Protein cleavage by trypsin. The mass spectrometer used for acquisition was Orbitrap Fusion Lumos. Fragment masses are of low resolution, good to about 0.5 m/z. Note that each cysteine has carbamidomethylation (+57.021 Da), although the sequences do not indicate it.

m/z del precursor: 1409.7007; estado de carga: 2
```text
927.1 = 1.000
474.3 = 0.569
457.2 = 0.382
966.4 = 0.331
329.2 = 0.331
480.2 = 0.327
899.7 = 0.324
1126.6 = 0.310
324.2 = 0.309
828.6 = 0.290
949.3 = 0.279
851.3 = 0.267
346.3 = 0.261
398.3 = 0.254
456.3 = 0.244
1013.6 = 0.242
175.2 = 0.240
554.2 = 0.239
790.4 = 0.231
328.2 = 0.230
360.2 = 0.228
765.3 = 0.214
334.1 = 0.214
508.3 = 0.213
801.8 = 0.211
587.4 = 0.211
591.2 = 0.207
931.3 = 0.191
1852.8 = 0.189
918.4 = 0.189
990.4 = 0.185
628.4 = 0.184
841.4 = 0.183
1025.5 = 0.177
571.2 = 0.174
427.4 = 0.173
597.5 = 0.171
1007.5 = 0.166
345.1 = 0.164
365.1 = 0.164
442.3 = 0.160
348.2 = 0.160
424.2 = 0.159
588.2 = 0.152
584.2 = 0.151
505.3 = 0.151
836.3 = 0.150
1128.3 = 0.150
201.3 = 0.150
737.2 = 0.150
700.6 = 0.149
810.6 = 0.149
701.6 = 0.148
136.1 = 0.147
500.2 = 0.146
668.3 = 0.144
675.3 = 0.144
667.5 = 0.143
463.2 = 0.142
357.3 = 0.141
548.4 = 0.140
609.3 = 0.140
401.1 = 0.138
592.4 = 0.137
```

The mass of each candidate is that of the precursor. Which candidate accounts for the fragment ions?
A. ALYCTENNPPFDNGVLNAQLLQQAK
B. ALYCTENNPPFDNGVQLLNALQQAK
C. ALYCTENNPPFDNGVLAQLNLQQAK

Answer: A
Tally of matched b and y ions: 14 for A, 10 for B and 12 for C.

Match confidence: high, 90%
Peak labels: 136.1 = imm Y, 201.3 = y2-NH3, 328.2 = y3-H2O, 329.2 = y3-NH3, 346.3 = y3, 348.2 = b3, 456.3 = y4-H2O, 457.2 = y4-NH3, 474.3 = y4, 480.2 = a4, 508.3 = b4, 587.4 = y5, 609.3 = b5, 700.6 = y6, 810.6 = y7-H2O, 828.6 = y7, 899.7 = y8, 927.1 = y17²⁺, 949.3 = b8-NH3, 966.4 = b8, 1013.6 = y9, 1126.6 = y10